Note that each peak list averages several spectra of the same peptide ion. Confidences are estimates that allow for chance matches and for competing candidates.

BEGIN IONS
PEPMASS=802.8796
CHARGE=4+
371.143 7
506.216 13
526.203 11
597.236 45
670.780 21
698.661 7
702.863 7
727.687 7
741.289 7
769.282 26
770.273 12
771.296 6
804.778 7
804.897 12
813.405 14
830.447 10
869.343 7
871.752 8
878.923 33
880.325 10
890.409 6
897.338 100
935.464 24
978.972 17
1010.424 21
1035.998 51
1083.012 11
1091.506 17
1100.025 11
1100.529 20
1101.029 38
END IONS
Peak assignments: 830.447 is y7 | 813.405 is y14++ | 878.923 is y15++ +M | 935.464 is y16++ +L | 978.972 is y17++ +S | 1035.998 is y18++ +N | 1100.025 is y19++ +Q | 526.203 is b4 | 597.236 is b5 +A | 769.282 is b7 +N[Deamidated]G | 897.338 is b8 +Q | 1010.424 is b9 +L | 804.897 is y14-NH3++ | 1091.506 is y19-NH3++ | 880.325 is b8-NH3 | 741.289 is a7 | 869.343 is a8 | 770.273 is b7 iso1 | 1100.529 is y19++ iso1 | 1101.029 is y19++ iso2
Possible identities:
* HWSDAN[Deamidated]GQLQNSLMESSHINQLQIEAEK (0.85)
Molecular formula: C135H210N40O49S
Share of listed intensity explained: 83%
Cleavages seen: 11 of 27

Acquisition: The sample analysed here came from Zea mays. Fragmentation | CID.